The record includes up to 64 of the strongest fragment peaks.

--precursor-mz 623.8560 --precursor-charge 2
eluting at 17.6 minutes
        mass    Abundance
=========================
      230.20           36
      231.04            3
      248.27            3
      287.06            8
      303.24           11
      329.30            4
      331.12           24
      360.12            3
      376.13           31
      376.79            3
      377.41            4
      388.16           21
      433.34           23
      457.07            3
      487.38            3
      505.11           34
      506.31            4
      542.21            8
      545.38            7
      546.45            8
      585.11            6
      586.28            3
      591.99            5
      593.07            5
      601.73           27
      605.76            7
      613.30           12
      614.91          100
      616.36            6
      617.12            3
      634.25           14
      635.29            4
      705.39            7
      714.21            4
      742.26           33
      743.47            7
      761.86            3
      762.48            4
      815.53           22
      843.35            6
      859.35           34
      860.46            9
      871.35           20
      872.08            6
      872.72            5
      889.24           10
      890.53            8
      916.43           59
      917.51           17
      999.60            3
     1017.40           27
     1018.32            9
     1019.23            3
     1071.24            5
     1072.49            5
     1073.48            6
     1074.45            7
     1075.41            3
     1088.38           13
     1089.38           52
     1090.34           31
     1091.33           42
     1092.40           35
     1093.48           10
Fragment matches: 614.91 (p-18^2), 916.43 (y7), 505.11 (y2), 859.35 (y6), 742.26 (b6), 376.13 (y1), 331.12 (b1), 388.16 (b2), 871.35 (b7), 917.51 (y7 13C), 634.25 (y3), 613.30 (b5), 303.24 (a1), 860.46 (y6 13C), 542.21 (b4), 705.39 (y4), 843.35 (a7), 635.29 (y3 13C), 360.12 (a2)
Call: [TMT6plex]-TGPGAEEK[TMT6plex] 0.99
Modified residues: a TMT 6/10/11-plex tag on the N-terminus and a TMT 6/10/11-plex tag on K8
Precursor mass error: +0.3 ppm
Backbone bonds with an ion: 6 of 7
From protein: Pleckstrin homology domain containing, family A member 5 (Plekha5, E9Q6H8)
Protein positions: 490-497
Neutral mass: 1245.697 Da
Residues the ladder does not order: P3-G4

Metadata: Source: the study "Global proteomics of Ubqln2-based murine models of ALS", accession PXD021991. The study covers Homo sapiens and Mus musculus. The sample: material: hippocampus; tmt channels: Ubqln2 knockout and wild type littermates mixed; method: TMT10-plex SPS-MS3, Orbitrap Fusion; fraction: 9. Enzyme: trypsin. MS2 fragmentation method: CID. Low-resolution MS/MS; allow 0.5 m/z on fragment masses.